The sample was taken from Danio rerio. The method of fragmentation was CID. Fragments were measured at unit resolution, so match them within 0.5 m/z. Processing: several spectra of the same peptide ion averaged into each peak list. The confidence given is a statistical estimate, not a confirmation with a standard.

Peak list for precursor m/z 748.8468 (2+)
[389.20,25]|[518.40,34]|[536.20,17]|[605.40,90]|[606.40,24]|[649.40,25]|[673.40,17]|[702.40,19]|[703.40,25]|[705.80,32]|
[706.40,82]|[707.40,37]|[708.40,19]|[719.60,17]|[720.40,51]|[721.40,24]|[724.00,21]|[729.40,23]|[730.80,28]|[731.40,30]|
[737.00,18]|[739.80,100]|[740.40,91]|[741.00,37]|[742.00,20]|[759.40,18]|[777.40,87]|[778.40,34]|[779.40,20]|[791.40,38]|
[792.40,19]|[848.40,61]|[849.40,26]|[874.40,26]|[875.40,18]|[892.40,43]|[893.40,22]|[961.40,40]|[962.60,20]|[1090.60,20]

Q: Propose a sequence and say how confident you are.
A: DQYELAATSEQGGK - 0.99

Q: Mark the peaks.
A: y4 or b3-H2O = 389.20, y5 = 518.40, b4 = 536.20, y6 = 605.40, y6 M+1 = 606.40, b5 = 649.40, b6-H2O = 702.40, b6-NH3 = 703.40, y7 = 706.40, y7 M+1 = 707.40, b6 = 720.40, b6 M+1 = 721.40, precursor-H2O²⁺ = 739.80, y8-H2O = 759.40, y8 = 777.40, y8 M+1 = 778.40, b7 = 791.40, b7 M+1 = 792.40, y9 = 848.40, y9 M+1 = 849.40, b8-H2O = 874.40, b8 = 892.40, b8 M+1 = 893.40, y10 = 961.40, y10 M+1 = 962.60, y11 = 1090.60

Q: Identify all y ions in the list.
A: y5, y6, y7, y8, y9, y10 and y11.

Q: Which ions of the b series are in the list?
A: b4, b5, b6, b7 and b8.